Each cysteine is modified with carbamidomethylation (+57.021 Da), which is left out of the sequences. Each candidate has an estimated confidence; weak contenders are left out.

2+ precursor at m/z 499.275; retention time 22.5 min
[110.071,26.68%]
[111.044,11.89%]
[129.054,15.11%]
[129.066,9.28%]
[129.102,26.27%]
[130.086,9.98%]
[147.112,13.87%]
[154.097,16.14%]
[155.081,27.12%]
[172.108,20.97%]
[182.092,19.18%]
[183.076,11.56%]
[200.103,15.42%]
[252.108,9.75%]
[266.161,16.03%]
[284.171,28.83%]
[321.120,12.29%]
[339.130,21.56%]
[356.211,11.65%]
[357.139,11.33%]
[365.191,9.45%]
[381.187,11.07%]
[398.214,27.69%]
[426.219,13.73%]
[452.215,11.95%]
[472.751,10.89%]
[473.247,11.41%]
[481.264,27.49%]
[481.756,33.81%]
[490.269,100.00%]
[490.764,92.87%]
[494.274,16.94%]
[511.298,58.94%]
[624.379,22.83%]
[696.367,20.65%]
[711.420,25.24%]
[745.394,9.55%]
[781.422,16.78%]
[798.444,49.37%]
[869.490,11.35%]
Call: QASSILNHK (high)
Modifications: none | Observed mass: 996.535 Da | Order taken from the database: none
Assignments:
110.071	imm(H)
129.102	y1-H2O
130.086	y1-NH3
147.112	y1
172.108	a2
182.092	b2-H2O
183.076	b2-NH3
200.103	b2
252.108	internal NH
266.161	y2-H2O
284.171	y2
356.211	y6(2+)
357.139	b4-NH3
365.191	internal LNH
381.187	y3-NH3
398.214	y3
426.219	b8(2+)
490.269	precursor-H2O(2+)
490.764	precursor-NH3(2+)
494.274	y4-NH3
511.298	y4
624.379	y5
696.367	b7-H2O
711.420	y6
781.422	y7-NH3
798.444	y7
869.490	y8

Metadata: The sample comes from Homo sapiens. Proteolytic enzyme: trypsin. Fragmentation mode: HCD.